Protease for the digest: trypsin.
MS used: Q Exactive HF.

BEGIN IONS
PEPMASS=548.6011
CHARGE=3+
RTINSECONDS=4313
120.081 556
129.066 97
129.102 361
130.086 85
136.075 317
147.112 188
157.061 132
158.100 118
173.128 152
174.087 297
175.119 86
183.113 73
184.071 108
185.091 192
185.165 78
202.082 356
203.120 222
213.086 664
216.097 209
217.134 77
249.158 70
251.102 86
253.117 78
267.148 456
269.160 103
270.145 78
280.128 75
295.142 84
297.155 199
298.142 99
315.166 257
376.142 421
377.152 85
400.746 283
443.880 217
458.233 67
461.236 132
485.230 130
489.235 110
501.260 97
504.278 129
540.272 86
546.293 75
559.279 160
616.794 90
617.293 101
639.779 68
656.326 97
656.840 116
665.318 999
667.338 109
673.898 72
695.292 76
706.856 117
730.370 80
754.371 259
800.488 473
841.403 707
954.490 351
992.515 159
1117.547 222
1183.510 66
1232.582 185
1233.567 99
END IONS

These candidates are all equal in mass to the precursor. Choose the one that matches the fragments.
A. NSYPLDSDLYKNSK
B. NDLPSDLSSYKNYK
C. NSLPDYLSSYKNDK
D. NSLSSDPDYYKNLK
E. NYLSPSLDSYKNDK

Candidate C: NSLPDYLSSYKNDK. Compare the matched b and y ions: 3 for A, 3 for B, 13 for C, 5 for D and 4 for E.

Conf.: 0.99
Fragment annotation: y1 at 147.112; y4 at 504.278; y5 at 667.338; y6 at 754.371; y7 at 841.403; y8 at 954.490; y9 at 1117.547; y9++ at 559.279; y10 at 1232.582; y10++ at 616.794; y11++ at 665.318; y11+++ at 443.880; b2 at 202.082; b3 at 315.166; y1-H2O at 129.102; y1-NH3 at 130.086; b2-H2O at 184.071; b3-H2O at 297.155; b3-NH3 at 298.142; a2 at 174.087; PD-CO internal at 185.091; PD internal at 213.086; SY internal at 251.102; LPDY internal at 489.235; imm Y at 136.075; y10++ 13C at 617.293